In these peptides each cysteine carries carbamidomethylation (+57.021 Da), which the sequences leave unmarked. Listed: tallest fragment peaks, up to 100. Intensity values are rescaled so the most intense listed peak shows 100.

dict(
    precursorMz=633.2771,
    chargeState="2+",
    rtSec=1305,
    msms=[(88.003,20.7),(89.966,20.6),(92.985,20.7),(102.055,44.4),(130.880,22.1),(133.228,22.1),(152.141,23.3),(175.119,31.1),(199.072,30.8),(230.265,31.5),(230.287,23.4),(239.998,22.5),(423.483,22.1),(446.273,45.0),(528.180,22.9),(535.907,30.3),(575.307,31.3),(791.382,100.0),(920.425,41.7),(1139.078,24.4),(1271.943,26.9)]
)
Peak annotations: 175.12 (y1 +R), 446.27 (y4 +SLA), 575.31 (y5 +E), 791.38 (y7 +SE), 920.43 (y8 +E), 199.07 (b2-18), 102.06 (a1)
Candidates: {"ESEESEESLAR": "near certain, 99%"}
Modified residues: none
Monoisotopic mass: 1264.5419 Da
Species: Toxoplasma gondii
Neutral mass: 1264.540 Da
Order not fixed by the main ion series: E1-E3, S5-E6, S8-A10

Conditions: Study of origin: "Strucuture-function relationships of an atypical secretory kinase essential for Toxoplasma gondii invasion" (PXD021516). The material is from Toxoplasma gondii GT1. Toxoplasma gondii tachyzoites with the rhoptry kinase RON13 knocked down were compared with parental parasites. RON4 was immunoprecipitated and analysed by mass spectrometry to study the RON complex. The study aims to show how RON13 affects phosphorylation and invasion. Proteolysis: trypsin. Acquisition instrument: Q Exactive Plus.